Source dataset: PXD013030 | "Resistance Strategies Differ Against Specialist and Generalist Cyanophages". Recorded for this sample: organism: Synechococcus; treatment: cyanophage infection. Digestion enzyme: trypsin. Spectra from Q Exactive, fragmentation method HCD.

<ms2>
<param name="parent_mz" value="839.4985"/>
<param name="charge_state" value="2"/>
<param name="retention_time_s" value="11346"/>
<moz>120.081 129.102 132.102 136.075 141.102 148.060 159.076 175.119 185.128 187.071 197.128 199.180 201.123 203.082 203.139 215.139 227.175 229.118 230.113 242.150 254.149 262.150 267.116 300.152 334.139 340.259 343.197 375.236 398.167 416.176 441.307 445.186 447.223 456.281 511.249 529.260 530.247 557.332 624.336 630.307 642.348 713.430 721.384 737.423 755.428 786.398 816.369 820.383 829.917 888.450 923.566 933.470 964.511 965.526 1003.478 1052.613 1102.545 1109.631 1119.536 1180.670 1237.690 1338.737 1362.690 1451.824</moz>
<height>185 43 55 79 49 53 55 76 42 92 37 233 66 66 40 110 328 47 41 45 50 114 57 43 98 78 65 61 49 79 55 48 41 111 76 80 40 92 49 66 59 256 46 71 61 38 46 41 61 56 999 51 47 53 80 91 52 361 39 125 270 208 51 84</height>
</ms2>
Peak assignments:
175.119: y1 +R
262.150: y2 +S
375.236: y3 +I
713.430: y6 +PQL
923.566: y8 +PL
1052.613: y9 +E
1109.631: y10 +G
1180.670: y11 +A
1237.690: y12 +G
1338.737: y13 +T
1451.824: y14 +L
227.175: b2 +LI
340.259: b3 +L
441.307: b4 +T
755.428: b8
737.423: b8-H2O
199.180: a2
159.076: int. TG
187.071: int. GE
197.128: int. LT-H2O
201.123: int. IS
215.139: int. LT
230.113: int. TGA
242.150: int. QL
343.197: int. LTGA
Sequence: LILTGAGEPLPQLISR [0.99]
Modifications: none
Elemental formula: C76H132N20O22
Calculated mass: 1676.9825 Da
Precursor error: -0.0 ppm
Backbone bonds with an ion: 11 of 15
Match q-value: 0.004
Measured neutral mass: 1676.982 Da
Termini: one end was not made by the enzyme